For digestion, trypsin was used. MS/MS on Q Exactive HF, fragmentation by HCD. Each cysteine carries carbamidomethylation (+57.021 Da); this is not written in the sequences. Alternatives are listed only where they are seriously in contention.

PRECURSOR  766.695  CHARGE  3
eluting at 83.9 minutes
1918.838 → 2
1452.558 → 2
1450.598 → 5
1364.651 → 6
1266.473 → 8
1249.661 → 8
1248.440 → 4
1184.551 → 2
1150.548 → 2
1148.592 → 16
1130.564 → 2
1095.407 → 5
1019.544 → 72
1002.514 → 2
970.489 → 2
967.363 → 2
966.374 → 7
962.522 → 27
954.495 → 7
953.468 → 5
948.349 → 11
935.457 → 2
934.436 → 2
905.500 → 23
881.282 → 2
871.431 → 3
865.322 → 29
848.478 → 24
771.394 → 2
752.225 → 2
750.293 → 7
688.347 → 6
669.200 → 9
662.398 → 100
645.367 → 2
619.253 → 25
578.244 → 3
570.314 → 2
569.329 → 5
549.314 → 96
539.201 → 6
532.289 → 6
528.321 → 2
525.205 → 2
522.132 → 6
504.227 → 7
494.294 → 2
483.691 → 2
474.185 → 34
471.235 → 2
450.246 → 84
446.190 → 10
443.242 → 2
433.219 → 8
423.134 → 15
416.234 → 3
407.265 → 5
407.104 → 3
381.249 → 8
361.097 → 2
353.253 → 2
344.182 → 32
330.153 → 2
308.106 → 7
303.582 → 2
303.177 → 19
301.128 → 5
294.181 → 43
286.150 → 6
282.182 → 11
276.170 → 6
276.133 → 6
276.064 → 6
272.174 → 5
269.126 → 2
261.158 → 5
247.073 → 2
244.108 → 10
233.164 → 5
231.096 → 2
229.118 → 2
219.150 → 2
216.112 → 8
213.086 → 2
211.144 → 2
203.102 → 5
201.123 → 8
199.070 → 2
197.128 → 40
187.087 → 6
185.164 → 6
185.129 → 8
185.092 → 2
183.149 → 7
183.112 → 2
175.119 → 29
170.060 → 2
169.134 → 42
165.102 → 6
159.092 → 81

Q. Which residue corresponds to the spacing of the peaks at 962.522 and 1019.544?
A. That is a gap of 57.022, so it matches glycine (G) (residue mass 57.021).

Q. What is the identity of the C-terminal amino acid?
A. Arginine (R)

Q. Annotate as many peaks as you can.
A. imm W at 159.092, int. PV-CO at 169.134, y(1) at 175.119, int. LP-CO at 183.149, b(2) at 185.129, int. PV at 197.128, int. TE-CO at 203.102, int. LP at 211.144, int. TE-H2O at 213.086, int. GW-CO at 216.112, int. TE at 231.096, int. GW at 244.108, int. DM at 247.073, int. CD at 276.064, int. FQ at 276.133, b(3) at 282.182, y(2)-NH3 at 286.150, int. GGW at 301.128, y(2) at 303.177, int. FC at 308.106, a(4) at 353.253, b(4) at 381.249, int. CDM at 407.104, int. FCD at 423.134, y(3)-NH3 at 433.219, y(3) at 450.246, int. PVFC at 504.227, int. CDMD at 522.132, b(5) at 528.321, y(4)-NH3 at 532.289, y(4) at 549.314, int. PVFCD at 619.253, y(5)-NH3 at 645.367, y(5) at 662.398, b(6) at 688.347, int. PVFCDM at 750.293, y(6) at 848.478, y(7) at 905.500, y(8) at 962.522, y(9)-NH3 at 1002.514, y(9) at 1019.544, y(10)-H2O at 1130.564, y(10) at 1148.592, y(12) at 1364.651, b(14) at 1450.598

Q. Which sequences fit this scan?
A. ALPVFCDMDTEGGGWLVFQR
Confidence: high

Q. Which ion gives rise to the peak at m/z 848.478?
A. m/z 848.478 is assigned as y(6), that is, the last 6 residues (WLVFQR), charge 1+.

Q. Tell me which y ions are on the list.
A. y1, y2, y3, y4, y5, y6, y7, y8, y9, y10 and y12.